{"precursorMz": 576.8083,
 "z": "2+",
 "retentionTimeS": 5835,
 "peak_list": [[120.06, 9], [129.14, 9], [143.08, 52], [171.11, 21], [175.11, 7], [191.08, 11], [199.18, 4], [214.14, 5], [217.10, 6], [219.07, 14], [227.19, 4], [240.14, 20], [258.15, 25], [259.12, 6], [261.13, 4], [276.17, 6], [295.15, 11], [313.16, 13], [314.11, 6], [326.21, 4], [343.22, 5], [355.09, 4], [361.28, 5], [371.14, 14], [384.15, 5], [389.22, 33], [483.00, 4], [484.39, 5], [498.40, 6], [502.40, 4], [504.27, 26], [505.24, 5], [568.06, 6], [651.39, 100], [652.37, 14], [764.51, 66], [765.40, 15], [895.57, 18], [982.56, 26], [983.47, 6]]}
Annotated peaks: 175.11 y(1); 276.17 y(2); 504.27 y(4); 651.39 y(5); 326.21 y(5)²⁺; 764.51 y(6); 895.57 y(7); 982.56 y(8); 171.11 b(2); 258.15 b(3); 502.40 b(5); 240.14 b(3)-H2O; 371.14 b(4)-H2O; 484.39 b(5)-H2O; 143.08 a(2); 361.28 a(4); 389.22 b(4) or y(3); 568.06 parent-H2O²⁺; 120.06 Imm-F; 505.24 y(4)+i; 652.37 y(5)+i; 765.40 y(6)+i; 983.47 y(8)+i
Hits:
- GLSMIFDLTR [99%]
Monoisotopic mass: 1151.6009 Da | Precursor mass error: +1.0 ppm | Bonds covered: 7 of 9 | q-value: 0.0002 | Protein: Polyphosphate kinase (ppk, A0ABU5LLJ1) | Protein positions: 174-183 | Neutral mass: 1151.602 Da

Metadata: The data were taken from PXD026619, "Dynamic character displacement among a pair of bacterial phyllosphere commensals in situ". Organisms in this study: Rhizobium sp. Leaf68 and Sphingomonas sp. Leaf257. Protein digestion was performed with trypsin. Note that the data were acquired on Orbitrap Fusion with HCD fragmentation. MS2 resolution: low (0.5 m/z tolerance).